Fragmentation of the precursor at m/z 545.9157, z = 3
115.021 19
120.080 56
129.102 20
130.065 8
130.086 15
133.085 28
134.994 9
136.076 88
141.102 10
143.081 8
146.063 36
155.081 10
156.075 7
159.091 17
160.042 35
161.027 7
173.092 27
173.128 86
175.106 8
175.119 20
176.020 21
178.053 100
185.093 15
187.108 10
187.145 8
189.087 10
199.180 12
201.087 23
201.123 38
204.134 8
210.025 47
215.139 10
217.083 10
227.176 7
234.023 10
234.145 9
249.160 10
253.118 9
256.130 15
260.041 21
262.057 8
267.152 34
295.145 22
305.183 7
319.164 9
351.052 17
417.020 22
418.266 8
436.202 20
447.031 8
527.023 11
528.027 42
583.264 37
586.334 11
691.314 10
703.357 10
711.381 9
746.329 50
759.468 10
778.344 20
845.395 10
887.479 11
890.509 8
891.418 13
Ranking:
  SLTSEDSAVYFC(cam)TR, 90%
Formula: C69H106N18O26S
Mass error: +0.4 ppm
Backbone bonds with an ion: 6 of 13
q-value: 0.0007
Precursor neutral mass: 1634.725 Da
Peak identities: 120.080 -> F immonium, 136.076 -> Y immonium, 173.128 -> a2+, 175.119 -> y1+, 201.123 -> b2+, 436.202 -> y3+, 583.264 -> y4+, 746.329 -> y5+, 845.395 -> y6+

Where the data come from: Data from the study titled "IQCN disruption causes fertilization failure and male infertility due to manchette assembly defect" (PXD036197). Origin (species): Mus musculus. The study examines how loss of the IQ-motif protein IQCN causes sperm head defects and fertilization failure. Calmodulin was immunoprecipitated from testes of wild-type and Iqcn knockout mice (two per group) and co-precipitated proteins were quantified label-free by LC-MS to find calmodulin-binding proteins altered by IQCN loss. Sample details: strain: C57BL/6J; material: testis; time: 8 weeks of age; extract: calmodulin immunoprecipitation eluate. Digest: trypsin. Mass spectrometer: Q Exactive HF. The software merged each recognised isotope cluster into one peak at charge 1.